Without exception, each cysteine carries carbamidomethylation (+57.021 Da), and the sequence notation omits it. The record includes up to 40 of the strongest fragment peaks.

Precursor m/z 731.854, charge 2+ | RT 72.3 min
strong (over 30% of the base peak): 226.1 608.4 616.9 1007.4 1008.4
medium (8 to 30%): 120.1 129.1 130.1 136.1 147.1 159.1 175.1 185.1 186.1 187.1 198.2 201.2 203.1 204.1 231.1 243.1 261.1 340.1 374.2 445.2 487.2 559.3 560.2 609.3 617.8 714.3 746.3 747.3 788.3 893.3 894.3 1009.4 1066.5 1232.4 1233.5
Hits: {"TEPQNFWDALGGK": "secure, 99%"}
Theoretical neutral mass: 1461.6888 Da; Bonds covered: 10 of 12; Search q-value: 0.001; From protein: HP domain-containing protein (A0A913X6B7); Species: Exaiptasia diaphana; Measured neutral mass: 1461.693 Da; Residues the ladder does not order: T1-E2, P3-Q4
Fragment assignments: imm(F) 120.1 | y1-H2O 129.1 | y1 147.1 | imm(W) 159.1 | y2-NH3 187.1 | a2 203.1 | y2 204.1 | b2 231.1 | y3-H2O 243.1 | y3 261.1 | y4 374.2 | y5 445.2 | y10-H2O++ 559.3 | y6 560.2 | y11++ 616.9 | y7 746.3 | y7 13C 747.3 | y8 893.3 | y8 13C 894.3 | y9 1007.4 | y9 13C 1008.4 | y11 1232.4 | y11 13C 1233.5

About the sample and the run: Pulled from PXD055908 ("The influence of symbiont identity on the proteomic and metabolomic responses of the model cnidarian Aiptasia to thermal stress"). The sample comes from Exaiptasia diaphana. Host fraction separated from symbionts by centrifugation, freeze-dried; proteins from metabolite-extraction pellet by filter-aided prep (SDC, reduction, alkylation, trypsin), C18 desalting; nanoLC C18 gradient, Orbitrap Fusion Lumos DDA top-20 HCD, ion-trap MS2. Conditions of this sample: material: host tissue fraction (symbionts removed). Protein cleavage by trypsin. Instrument: Orbitrap Fusion Lumos; fragmentation: HCD. MS2 resolution: low (0.5 m/z tolerance).